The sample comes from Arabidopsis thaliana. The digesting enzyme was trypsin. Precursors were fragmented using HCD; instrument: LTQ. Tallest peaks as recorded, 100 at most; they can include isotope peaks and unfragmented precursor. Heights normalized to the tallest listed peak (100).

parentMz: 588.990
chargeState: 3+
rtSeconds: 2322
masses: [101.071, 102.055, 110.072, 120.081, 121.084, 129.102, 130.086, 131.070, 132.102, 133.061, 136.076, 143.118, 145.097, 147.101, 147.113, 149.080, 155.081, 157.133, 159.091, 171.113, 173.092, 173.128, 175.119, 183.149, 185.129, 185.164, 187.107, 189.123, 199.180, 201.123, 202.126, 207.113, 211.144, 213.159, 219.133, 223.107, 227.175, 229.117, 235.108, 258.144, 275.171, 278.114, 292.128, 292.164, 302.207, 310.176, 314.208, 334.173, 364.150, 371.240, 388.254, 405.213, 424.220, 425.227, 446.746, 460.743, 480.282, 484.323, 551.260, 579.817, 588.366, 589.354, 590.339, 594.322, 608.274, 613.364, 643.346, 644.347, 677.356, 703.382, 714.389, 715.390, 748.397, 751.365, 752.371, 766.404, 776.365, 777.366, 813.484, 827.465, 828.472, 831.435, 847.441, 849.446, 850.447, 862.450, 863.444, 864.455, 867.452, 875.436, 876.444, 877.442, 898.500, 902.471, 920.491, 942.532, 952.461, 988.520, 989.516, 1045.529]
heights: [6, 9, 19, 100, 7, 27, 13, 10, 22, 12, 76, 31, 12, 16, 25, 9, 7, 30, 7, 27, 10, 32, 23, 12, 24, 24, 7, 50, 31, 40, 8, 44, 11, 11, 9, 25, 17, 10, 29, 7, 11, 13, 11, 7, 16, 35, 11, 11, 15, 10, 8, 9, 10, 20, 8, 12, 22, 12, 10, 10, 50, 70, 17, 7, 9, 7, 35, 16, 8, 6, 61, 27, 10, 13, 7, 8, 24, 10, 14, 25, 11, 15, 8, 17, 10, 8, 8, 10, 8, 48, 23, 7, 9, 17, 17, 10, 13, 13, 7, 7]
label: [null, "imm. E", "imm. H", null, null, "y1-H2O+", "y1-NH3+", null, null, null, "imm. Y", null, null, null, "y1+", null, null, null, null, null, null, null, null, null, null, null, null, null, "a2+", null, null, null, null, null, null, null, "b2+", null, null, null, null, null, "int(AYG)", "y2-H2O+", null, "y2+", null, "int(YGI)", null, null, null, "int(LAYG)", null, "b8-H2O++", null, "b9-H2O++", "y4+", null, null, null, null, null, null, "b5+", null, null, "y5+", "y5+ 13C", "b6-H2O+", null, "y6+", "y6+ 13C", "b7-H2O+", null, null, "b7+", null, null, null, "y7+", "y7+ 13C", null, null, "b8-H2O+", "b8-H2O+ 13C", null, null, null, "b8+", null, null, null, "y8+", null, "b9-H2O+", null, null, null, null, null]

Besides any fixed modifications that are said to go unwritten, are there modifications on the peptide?
No modification to report.

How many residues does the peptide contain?
Number of residues: 16.

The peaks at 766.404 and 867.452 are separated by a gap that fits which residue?
They sit 101.048 apart, and that matches threonine (T) (residue mass 101.048).

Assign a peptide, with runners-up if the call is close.
LIHETTATALAYGIYK [0.99]

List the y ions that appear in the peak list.
y1, y2, y4, y5, y6, y7 and y8.